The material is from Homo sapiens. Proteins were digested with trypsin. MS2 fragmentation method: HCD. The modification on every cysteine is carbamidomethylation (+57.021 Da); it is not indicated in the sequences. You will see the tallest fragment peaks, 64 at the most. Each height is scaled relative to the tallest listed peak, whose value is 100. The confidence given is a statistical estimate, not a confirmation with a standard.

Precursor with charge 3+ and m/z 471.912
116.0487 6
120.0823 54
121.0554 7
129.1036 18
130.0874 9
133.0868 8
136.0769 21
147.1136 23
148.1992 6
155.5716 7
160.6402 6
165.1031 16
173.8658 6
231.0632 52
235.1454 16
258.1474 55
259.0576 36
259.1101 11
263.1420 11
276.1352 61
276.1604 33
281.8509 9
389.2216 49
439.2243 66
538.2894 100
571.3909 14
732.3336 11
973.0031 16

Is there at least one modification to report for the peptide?
No.

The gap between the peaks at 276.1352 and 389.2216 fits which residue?
The gap comes to 113.0864. The residue that fits is leucine or isoleucine (L/I), residue mass 113.0841.

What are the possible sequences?
FQIMNEIVYEK [very strong]

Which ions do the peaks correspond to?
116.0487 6 unknown
120.0823 54 Imm-F
121.0554 7 unknown
129.1036 18 y1-H2O
130.0874 9 y1-NH3
133.0868 8 unknown
136.0769 21 Imm-Y
147.1136 23 y1
148.1992 6 unknown
155.5716 7 unknown
160.6402 6 unknown
165.1031 16 unknown
173.8658 6 unknown
231.0632 52 unknown
235.1454 16 VY-CO internal
258.1474 55 y2-H2O
259.0576 36 unknown
259.1101 11 b2-NH3
263.1420 11 VY internal
276.1352 61 b2
276.1604 33 y2
281.8509 9 unknown
389.2216 49 b3
439.2243 66 y3
538.2894 100 y4
571.3909 14 unknown
732.3336 11 unknown
973.0031 16 unknown

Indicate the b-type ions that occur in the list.
b2 and b3.